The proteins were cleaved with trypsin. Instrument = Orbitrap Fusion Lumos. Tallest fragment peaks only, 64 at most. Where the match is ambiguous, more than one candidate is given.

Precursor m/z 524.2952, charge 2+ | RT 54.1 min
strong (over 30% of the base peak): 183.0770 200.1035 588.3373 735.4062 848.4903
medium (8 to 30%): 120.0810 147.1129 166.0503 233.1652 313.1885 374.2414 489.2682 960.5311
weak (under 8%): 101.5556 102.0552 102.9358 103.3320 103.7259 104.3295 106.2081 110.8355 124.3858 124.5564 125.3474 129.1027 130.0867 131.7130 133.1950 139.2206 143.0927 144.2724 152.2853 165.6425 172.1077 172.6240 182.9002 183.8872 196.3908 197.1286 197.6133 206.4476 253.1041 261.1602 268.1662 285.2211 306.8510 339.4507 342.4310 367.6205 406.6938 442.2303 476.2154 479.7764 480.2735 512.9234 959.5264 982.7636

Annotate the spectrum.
{"147.1129": "y1", "374.2414": "y3", "489.2682": "y4", "588.3373": "y5", "735.4062": "y6", "848.4903": "y7", "200.1035": "b2", "313.1885": "b3", "129.1027": "y1-H2O", "130.0867": "y1-NH3", "959.5264": "y8-NH3", "479.7764": "y8-H2O++", "183.0770": "b2-NH3", "172.1077": "a2", "233.1652": "internal LF-CO", "261.1602": "internal LF", "442.2303": "internal VDNL", "476.2154": "internal FVDN", "120.0810": "imm F", "480.2735": "y8-H2O++ M+1", "960.5311": "y8-NH3 M+1"}

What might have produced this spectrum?
AQLFVDNLK
Reliability: 99%

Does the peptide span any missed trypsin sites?
Missed cleavages: none.

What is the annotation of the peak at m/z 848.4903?
Peak at m/z 848.4903, assigned y7: the last 7 residues (LFVDNLK), charge 1+.

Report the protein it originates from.
Dynein heavy chain, putative (PBANKA_0416100, A0A509AED0), residues 4398 to 4406.

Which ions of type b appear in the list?
b2 and b3.